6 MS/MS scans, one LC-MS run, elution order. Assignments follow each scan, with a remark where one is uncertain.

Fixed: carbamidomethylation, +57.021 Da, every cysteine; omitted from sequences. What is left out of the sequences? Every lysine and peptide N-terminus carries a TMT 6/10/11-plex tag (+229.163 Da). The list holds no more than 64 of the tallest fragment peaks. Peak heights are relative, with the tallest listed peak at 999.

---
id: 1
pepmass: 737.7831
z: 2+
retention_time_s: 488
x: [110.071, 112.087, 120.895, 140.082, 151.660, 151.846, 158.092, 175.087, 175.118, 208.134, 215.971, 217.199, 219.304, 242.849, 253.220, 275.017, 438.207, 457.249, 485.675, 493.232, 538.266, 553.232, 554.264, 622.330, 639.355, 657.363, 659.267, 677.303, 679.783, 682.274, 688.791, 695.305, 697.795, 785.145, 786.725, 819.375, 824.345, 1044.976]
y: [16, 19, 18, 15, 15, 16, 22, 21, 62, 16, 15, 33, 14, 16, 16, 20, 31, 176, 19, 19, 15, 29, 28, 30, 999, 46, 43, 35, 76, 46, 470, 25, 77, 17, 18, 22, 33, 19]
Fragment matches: nothing assigned
Assignment: unidentified

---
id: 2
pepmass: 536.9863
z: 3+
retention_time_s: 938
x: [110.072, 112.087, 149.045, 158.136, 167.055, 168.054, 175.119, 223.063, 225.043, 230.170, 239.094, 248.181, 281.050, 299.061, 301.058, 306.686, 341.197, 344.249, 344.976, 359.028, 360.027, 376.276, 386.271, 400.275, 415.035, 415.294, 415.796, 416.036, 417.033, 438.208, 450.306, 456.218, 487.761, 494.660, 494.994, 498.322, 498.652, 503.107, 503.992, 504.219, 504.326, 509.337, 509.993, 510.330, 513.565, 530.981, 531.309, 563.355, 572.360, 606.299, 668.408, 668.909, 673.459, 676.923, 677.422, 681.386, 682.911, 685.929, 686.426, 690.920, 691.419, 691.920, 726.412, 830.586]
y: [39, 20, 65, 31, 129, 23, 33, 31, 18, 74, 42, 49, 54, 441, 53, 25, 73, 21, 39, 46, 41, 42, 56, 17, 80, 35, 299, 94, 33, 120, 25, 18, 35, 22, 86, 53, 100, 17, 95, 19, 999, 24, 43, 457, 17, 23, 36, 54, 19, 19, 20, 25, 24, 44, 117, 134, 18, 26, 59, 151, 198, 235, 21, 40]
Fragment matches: nothing assigned
Assignment: not identified

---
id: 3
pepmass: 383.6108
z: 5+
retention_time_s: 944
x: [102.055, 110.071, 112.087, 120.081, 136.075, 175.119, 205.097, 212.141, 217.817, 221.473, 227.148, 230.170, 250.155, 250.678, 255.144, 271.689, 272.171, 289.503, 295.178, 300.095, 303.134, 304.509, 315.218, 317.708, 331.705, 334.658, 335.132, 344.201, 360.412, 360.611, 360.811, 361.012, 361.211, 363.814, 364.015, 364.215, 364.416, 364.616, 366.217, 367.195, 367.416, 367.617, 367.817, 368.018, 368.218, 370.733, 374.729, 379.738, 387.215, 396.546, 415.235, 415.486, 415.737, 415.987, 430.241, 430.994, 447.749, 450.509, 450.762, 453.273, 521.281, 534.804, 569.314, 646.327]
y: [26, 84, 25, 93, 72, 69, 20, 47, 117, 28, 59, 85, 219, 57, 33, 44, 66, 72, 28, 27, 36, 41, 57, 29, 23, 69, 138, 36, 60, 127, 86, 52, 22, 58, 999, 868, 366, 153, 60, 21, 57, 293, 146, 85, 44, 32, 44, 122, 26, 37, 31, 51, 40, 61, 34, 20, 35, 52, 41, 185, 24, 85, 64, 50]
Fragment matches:
* 175.119 = y1 +R
* 272.171 = y2 +P
* 315.218 = y3^2 +K
* 379.738 = y4^2 +E
* 453.273 = y5^2 +F
* 534.804 = y6^2 +Y
* 271.689 = b2^2 +RR
* 227.148 = b3^3 +H
* 255.144 = y2-17
* 370.733 = y4-18^2
* 569.314 = y7-98^2
* 331.705 = b3-17^2
* 374.729 = b4-98^2
* 364.015 = p-98^5
* 102.055 = immonium E
* 110.071 = immonium H
* 112.087 = immonium R-17
* 120.081 = immonium F
* 136.075 = immonium Y
* 230.170 = cleaved tag
* 364.215 = p-98^5+i
* 364.416 = p-98^5+2i
* 364.616 = p-98^5+3i
Assignment: RRHS[Phospho]YFEKPR
Estimated probability: 95%
Elemental formula: C77[13C]8H135N24[15N]2O22P
Backbone bonds with an ion: 8 of 9
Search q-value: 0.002
Order not shown by the fragments: R1-R2

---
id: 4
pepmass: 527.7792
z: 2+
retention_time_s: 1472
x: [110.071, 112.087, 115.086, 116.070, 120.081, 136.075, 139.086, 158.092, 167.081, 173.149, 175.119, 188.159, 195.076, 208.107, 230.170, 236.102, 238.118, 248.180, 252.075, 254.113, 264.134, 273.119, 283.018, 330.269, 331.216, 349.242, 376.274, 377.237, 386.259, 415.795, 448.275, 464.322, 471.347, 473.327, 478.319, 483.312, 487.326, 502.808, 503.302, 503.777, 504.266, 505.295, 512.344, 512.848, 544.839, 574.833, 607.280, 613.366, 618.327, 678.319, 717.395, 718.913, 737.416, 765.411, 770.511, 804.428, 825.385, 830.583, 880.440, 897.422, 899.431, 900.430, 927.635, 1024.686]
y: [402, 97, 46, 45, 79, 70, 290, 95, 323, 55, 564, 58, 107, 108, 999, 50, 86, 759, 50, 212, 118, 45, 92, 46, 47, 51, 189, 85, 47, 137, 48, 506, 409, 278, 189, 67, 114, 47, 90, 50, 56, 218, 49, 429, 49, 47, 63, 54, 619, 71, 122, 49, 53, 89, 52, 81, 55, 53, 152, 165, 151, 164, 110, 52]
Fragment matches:
* 175.119 = y1 +R
* 607.280 = y5
* 678.319 = y6 +A
* 377.237 = b1 +F
* 448.275 = b2 +A
* 505.295 = b3 +G
* 765.411 = b5 +PY
* 880.440 = b6 +D
* 158.092 = y1-17
* 273.119 = y2-17
* 349.242 = a1
* 737.416 = a5
* 112.087 = immonium R-17
* 120.081 = immonium F
* 136.075 = immonium Y
* 230.170 = cleaved tag
Assignment: FAGPYDR
Estimated probability: 75%

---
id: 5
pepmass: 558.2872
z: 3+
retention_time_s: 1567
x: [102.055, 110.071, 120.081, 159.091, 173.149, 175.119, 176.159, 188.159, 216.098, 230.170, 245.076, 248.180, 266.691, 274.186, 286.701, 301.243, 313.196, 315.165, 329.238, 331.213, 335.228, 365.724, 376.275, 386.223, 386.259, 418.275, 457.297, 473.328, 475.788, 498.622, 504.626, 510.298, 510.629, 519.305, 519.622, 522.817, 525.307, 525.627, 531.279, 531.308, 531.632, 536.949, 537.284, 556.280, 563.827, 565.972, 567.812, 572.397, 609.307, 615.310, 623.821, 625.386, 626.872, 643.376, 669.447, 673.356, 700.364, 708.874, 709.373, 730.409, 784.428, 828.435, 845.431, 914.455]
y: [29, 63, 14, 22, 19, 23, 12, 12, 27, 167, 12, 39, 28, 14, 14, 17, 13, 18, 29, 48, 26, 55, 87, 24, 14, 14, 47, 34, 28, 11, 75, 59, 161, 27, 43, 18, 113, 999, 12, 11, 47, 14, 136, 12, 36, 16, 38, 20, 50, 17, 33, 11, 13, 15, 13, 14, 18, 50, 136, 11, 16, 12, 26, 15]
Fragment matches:
* 376.275 = y1 +K
* 266.691 = y2^2 +R
* 331.213 = y3^2 +E
* 329.238 = b1 +V
* 457.297 = b2 +Q
* 643.376 = b3 +W
* 730.409 = b4 +S
* 845.431 = b5 +D
* 365.724 = y4-98^2
* 623.821 = y8-98^2
* 914.455 = b6-98
* 301.243 = a1
* 525.627 = p-98^3
* 102.055 = immonium E
* 159.091 = immonium W
* 230.170 = cleaved tag
Assignment: VQWSDS[Phospho]ERK
Estimated probability: 98%
Elemental formula: C64[13C]8H116N17[15N]2O24P
Backbone bonds with an ion: 8 of 8
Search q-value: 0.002
Order not shown by the fragments: none

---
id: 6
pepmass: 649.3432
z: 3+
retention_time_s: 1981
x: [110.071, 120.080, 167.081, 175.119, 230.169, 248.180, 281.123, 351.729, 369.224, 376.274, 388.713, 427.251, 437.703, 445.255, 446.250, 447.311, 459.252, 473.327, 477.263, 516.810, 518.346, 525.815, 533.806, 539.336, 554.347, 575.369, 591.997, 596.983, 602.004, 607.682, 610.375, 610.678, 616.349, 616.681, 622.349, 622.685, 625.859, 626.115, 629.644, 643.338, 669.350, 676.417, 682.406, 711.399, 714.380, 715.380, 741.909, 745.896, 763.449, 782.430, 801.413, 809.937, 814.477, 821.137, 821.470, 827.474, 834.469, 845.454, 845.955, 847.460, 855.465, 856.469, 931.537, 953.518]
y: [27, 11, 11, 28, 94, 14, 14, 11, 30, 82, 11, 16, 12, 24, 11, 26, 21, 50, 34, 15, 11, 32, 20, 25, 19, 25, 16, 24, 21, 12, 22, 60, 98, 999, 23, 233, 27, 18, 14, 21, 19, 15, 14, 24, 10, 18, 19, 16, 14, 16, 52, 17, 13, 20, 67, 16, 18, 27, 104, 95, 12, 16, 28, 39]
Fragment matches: nothing assigned
Assignment: no reliable match

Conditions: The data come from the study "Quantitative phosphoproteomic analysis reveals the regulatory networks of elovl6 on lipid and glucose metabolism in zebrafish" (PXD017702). In terms of species, the sample is from Danio rerio. The sample: material: liver; extract: IMAC phosphopeptide enrichment; tmt mix: wild type and elovl6 knockout livers. The digesting enzyme was trypsin. Note that the data were acquired on Q Exactive Plus with HCD fragmentation.